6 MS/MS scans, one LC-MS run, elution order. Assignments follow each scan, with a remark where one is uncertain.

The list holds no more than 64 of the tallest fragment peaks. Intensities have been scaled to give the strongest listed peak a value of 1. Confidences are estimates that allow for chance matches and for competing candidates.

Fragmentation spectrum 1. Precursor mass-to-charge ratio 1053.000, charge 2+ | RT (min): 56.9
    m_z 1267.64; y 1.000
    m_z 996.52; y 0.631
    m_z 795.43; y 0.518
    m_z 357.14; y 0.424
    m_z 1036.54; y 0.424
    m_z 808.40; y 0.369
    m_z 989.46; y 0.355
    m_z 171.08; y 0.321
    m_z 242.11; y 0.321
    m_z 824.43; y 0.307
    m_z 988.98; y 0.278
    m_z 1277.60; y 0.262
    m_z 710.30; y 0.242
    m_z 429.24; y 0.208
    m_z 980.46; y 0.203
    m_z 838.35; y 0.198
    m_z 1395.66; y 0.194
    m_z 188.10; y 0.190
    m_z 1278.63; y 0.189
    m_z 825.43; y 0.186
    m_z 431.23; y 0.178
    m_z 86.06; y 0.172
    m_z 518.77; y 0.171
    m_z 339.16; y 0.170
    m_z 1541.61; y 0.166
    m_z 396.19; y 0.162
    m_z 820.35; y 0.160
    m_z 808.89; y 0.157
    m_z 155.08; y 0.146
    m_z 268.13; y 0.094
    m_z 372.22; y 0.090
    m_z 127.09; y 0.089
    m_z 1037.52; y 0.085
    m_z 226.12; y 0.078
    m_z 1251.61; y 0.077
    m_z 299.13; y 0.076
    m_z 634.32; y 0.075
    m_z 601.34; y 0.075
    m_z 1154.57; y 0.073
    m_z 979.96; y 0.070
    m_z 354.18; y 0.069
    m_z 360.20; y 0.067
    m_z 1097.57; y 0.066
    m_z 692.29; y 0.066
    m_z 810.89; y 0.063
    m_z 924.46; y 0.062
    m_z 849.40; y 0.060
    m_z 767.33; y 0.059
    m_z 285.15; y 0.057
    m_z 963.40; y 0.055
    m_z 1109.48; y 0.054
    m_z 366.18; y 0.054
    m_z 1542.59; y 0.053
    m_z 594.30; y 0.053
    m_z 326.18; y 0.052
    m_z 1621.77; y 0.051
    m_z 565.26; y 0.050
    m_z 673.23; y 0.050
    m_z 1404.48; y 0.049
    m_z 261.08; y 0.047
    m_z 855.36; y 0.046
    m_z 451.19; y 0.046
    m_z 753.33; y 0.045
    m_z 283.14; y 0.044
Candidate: GAPGADGP[+15.9949]AGAP[+15.9949]GTP[+15.9949]GPQGIAGQR (60%); alternatively GAPGADGP[+15.9949]AGAP[+15.9949]GTPGP[+15.9949]QGIAGQR (5%); alternatively something unlisted (35%)
Ions assigned, assuming the first: 226.12 (b(3)), 242.11 (GP[+15.9949]A internal), 268.13 (P[+15.9949]GP internal), 283.14 (b(4)), 299.13 (GP[+15.9949]AG internal), 326.18 (a(5)), 354.18 (b(5)), 357.14 (ADGP[+15.9949] internal), 360.20 (y(3)), 396.19 (P[+15.9949]GPQ internal), 431.23 (y(4)), 451.19 (b(6)-H2O), 601.34 (y(6)), 634.32 (y(13) 2+), 692.29 (b(9)-H2O), 710.30 (b(9)), 767.33 (b(10)), 820.35 (b(11)-H2O), 979.96 (y(22)-H2O 2+), 980.46 (y(22)-NH3 2+), 988.98 (y(22) 2+), 996.52 (y(10)), 1097.57 (y(11)), 1109.48 (b(14)), 1154.57 (y(12)), 1267.64 (y(13))

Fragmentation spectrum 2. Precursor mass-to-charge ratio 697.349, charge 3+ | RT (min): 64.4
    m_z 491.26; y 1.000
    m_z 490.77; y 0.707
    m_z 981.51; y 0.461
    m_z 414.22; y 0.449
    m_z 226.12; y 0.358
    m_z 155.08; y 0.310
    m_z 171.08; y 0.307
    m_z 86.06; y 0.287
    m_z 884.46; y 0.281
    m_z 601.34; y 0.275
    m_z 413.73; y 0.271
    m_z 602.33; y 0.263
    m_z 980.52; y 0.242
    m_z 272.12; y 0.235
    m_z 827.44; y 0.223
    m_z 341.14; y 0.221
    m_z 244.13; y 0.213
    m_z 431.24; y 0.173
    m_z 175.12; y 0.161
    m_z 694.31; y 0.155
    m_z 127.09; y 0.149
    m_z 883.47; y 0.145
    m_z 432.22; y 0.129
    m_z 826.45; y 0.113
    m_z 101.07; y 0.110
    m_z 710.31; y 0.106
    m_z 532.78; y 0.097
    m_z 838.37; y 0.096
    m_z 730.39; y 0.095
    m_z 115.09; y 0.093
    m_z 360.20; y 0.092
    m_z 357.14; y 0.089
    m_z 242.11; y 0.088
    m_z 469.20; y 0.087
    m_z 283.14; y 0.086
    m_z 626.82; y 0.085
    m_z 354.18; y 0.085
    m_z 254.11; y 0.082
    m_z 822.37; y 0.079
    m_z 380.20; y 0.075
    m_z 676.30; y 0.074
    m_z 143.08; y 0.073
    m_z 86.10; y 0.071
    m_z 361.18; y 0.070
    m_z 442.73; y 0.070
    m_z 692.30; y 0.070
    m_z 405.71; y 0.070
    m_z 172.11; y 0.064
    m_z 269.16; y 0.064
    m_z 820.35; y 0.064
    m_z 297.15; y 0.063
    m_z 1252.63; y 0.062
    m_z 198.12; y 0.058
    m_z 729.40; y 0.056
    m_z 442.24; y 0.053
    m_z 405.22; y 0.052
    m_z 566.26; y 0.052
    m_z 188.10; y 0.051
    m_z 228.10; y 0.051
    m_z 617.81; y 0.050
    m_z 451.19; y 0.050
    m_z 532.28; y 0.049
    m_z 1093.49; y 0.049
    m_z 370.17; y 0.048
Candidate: GSPGSDGPAGAPGTPGPQGIAGQR isolated at M+1 (90%)
Ions assigned: 86.10 (L/I immonium), 101.07 (Q immonium), 175.12 (y(1)), 226.12 (GPA internal), 242.11 (b(3)), 283.14 (GPQ internal), 297.15 (PAGA internal), 341.14 (DGPA internal), 357.14 (PGSD internal), 360.20 (y(3)), 405.22 (y(8)-NH3 2+), 413.73 (y(8) 2+), 431.24 (y(4)), 442.24 (y(9) 2+), 490.77 (y(10) 2+), 532.28 (y(11)-H2O 2+), 532.78 (y(11)-NH3 2+), 601.34 (y(6)), 729.40 (y(7)), 826.45 (y(8)), 883.47 (y(9)), 980.52 (y(10))

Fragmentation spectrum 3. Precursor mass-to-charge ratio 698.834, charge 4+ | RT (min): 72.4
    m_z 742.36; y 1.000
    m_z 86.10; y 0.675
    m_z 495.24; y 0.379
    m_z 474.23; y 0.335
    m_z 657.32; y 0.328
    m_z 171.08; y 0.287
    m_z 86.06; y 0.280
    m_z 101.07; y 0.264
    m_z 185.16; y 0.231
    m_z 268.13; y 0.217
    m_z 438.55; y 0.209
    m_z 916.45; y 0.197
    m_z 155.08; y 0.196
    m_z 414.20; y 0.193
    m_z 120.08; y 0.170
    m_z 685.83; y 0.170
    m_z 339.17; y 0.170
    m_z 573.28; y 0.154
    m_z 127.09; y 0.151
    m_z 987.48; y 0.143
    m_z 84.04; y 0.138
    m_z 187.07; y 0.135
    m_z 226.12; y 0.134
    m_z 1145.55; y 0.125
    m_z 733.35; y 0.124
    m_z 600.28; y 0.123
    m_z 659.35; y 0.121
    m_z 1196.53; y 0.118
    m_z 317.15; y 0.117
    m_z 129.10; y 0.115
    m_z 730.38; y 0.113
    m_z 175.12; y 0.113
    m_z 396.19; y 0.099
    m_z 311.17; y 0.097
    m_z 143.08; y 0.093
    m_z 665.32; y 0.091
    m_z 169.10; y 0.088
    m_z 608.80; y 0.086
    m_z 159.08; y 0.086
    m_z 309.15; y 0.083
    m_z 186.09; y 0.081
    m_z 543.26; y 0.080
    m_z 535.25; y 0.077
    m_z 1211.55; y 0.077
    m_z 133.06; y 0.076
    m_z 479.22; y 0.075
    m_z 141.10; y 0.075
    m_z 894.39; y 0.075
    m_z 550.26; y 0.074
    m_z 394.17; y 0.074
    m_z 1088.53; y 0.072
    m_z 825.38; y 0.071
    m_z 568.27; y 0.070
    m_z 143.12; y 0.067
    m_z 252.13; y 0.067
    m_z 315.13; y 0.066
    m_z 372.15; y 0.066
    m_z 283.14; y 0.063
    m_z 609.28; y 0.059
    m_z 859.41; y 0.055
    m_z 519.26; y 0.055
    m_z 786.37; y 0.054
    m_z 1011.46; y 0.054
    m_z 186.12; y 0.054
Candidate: GEQGPAGPP[+15.9949]GFQGLP[+15.9949]GPAGTAGEAGKP[+15.9949]GER (65%); alternatively something unlisted (35%)
Ions assigned: 84.04 (E-H2O immonium), 86.10 (L/I immonium), 101.07 (Q immonium), 120.08 (F immonium), 127.09 (GP-CO internal), 141.10 (PA-CO internal), 143.08 (P[+15.9949]G-CO internal), 155.08 (GP internal), 159.08 (a(2)), 169.10 (PA internal), 171.08 (P[+15.9949]G internal), 175.12 (y(1)), 186.09 (QG internal), 186.12 (GK internal), 187.07 (b(2)), 226.12 (GPA internal), 268.13 (GPP[+15.9949] internal), 283.14 (QGP internal), 315.13 (b(3)), 339.17 (AGPP[+15.9949] internal), 372.15 (b(4)), 396.19 (P[+15.9949]GPAG internal), 438.55 (y(14) 3+), 474.23 (y(4)), 495.24 (y(16) 3+), 543.26 (PP[+15.9949]GFQ internal), 573.28 (y(12) 2+), 600.28 (PP[+15.9949]GFQG internal), 608.80 (y(13) 2+), 657.32 (y(14) 2+), 659.35 (y(6)), 685.83 (y(15) 2+), 730.38 (y(7)), 733.35 (y(16)-H2O 2+), 742.36 (y(16) 2+), 916.45 (y(9)), 987.48 (y(10)), 1088.53 (y(11)), 1145.55 (y(12)), 1196.53 (b(13))

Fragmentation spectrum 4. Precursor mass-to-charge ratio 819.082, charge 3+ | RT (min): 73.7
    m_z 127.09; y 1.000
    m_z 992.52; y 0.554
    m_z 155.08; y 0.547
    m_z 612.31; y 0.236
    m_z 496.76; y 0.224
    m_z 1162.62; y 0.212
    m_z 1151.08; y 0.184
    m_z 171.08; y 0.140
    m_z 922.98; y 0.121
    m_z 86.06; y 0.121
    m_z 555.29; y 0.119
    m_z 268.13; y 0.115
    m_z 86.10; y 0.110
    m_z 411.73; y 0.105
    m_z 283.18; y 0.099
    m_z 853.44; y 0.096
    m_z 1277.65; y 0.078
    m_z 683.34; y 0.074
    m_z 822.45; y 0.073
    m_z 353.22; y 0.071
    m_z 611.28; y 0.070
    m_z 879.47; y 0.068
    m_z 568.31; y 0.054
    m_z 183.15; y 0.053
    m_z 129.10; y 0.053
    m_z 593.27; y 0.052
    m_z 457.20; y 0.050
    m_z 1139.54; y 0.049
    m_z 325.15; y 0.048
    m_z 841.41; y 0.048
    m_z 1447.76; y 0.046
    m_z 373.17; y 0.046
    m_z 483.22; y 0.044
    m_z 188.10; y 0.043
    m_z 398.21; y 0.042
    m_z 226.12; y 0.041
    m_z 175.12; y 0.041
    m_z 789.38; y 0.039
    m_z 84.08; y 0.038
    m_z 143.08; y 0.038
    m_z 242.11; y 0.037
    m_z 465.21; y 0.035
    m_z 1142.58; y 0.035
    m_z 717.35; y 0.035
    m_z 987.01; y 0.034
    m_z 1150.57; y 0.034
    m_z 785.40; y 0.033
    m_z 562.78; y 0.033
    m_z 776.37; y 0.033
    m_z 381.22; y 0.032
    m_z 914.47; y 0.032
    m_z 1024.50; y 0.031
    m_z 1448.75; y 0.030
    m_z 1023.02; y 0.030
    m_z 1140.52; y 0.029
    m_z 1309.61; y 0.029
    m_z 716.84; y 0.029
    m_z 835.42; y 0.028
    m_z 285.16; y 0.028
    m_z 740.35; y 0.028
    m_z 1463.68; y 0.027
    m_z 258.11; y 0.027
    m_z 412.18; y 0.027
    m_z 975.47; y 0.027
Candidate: not identified

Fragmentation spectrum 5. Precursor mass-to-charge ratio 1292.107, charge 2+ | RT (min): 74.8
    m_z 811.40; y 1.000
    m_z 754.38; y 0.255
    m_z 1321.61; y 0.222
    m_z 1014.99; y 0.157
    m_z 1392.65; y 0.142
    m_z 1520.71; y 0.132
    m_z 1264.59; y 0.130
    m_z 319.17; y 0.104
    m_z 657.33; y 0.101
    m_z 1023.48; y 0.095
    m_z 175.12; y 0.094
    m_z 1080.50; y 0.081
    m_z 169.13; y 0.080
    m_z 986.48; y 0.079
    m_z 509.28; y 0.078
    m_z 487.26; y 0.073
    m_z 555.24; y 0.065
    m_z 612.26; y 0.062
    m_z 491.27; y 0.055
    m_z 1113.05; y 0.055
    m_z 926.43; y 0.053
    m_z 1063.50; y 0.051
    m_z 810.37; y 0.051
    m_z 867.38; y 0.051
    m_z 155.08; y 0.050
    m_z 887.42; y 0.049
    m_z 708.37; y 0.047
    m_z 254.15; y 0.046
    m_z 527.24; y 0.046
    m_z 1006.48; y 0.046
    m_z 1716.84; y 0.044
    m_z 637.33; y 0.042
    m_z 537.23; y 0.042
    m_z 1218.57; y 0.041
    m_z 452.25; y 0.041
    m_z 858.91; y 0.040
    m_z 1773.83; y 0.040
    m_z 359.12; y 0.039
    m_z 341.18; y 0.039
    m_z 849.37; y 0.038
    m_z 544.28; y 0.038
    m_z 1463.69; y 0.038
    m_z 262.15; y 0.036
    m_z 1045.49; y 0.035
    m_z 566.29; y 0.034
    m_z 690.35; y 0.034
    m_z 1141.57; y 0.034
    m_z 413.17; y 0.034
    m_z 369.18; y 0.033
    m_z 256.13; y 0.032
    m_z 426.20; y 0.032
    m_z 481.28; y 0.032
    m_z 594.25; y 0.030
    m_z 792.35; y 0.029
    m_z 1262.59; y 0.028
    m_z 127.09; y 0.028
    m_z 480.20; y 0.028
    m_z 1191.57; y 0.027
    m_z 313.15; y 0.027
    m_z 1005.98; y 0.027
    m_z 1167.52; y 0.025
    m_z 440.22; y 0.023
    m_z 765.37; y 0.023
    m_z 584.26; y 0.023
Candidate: GEN[+0.9840]GPVGPTGPVGSAGPSGPN[+0.9840]GPPGPAGSR (80%); alternatively GEN[+0.9840]GPVGPTGPVGASGPSGPN[+0.9840]GPPGPAGSR (5%); alternatively something unlisted (15%)
Ions assigned, assuming the first: 175.12 (y(1)), 254.15 (GPV internal), 256.13 (GPT internal), 262.15 (y(2)), 313.15 (GPTG internal), 319.17 (y(3)), 341.18 (PVGS internal), 359.12 (b(4)), 369.18 (N[+0.9840]GPV internal), 452.25 (PVGPT internal), 487.26 (y(5)), 527.24 (a(6)), 537.23 (b(6)-H2O), 544.28 (y(6)), 555.24 (b(6)), 584.26 (a(7)), 594.25 (b(7)-H2O), 612.26 (b(7)), 792.35 (b(9)-H2O), 810.37 (b(9)), 849.37 (b(10)-H2O), 858.91 (y(20) 2+), 867.38 (b(10)), 887.42 (y(21) 2+), 986.48 (y(23) 2+), 1005.98 (y(24)-H2O 2+), 1006.48 (y(24)-NH3 2+), 1014.99 (y(24) 2+), 1045.49 (b(12)-H2O), 1063.50 (b(12)), 1113.05 (y(26) 2+), 1141.57 (y(27) 2+), 1463.69 (y(17)), 1520.71 (y(18)), 1716.84 (y(20)), 1773.83 (y(21))

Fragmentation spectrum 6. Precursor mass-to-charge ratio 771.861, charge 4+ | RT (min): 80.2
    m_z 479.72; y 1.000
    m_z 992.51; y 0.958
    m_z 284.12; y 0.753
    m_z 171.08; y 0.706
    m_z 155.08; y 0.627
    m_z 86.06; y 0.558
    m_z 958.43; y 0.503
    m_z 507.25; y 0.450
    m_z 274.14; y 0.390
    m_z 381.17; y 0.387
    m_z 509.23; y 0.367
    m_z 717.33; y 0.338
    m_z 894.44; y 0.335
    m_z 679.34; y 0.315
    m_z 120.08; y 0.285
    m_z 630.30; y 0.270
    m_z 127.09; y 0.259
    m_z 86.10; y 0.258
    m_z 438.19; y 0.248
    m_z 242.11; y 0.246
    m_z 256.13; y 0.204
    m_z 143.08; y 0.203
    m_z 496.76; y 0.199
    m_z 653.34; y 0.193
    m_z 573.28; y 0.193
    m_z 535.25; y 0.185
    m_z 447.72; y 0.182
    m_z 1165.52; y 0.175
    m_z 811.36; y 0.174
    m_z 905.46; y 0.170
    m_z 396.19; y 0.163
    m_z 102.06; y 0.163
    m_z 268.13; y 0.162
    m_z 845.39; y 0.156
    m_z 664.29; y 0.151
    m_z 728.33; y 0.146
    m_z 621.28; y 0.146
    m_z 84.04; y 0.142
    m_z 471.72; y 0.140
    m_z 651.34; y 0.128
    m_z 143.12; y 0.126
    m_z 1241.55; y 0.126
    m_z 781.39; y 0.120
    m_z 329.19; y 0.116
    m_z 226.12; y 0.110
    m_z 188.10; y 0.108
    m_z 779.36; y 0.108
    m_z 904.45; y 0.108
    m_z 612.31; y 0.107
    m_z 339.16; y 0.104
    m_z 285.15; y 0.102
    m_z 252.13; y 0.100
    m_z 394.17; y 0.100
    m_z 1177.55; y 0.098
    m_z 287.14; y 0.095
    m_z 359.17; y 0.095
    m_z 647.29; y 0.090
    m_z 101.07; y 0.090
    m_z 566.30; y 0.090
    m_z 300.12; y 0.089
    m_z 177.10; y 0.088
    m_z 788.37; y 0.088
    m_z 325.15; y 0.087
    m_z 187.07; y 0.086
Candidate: GLP[+15.9949]GPP[+15.9949]GAP[+15.9949]GPQGFQGPPGEPGEP[+15.9949]GASGPM[+15.9949]GPR (30%); alternatively something unlisted (70%)
Ions assigned: 84.04 (E-H2O immonium), 86.10 (L/I immonium), 101.07 (Q immonium), 102.06 (E immonium), 120.08 (F immonium), 143.12 (a(2)), 242.11 (P[+15.9949]GA internal), 252.13 (GPP internal), 268.13 (P[+15.9949]GP internal), 284.12 (PGE internal), 287.14 (y(5) 2+), 300.12 (GEP[+15.9949] internal), 325.15 (GPP[+15.9949]G internal), 329.19 (y(3)), 339.16 (PP[+15.9949]GA internal), 359.17 (y(7) 2+), 381.17 (P[+15.9949]GPP[+15.9949] internal), 396.19 (P[+15.9949]GPQ internal), 447.72 (y(10)-CH4SO 2+), 479.72 (y(10) 2+), 535.25 (y(11)-H2O 2+), 573.28 (y(5)), 621.28 (y(13) 2+), 630.30 (y(6)), 651.34 (a(8)), 653.34 (y(7)-CH4SO), 679.34 (b(8)), 717.33 (y(7)), 779.36 (y(17)-CH4SO 2+), 781.39 (y(9)-CH4SO), 788.37 (y(8)), 811.36 (y(17) 2+), 845.39 (y(9)), 894.44 (y(10)-CH4SO), 958.43 (y(10)), 1177.55 (y(13)-CH4SO), 1241.55 (y(13))

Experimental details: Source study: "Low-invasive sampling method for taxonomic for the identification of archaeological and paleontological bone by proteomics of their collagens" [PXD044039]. Sample conditions: material: bone. Digestion enzyme: trypsin. Instrument | Q Exactive Plus.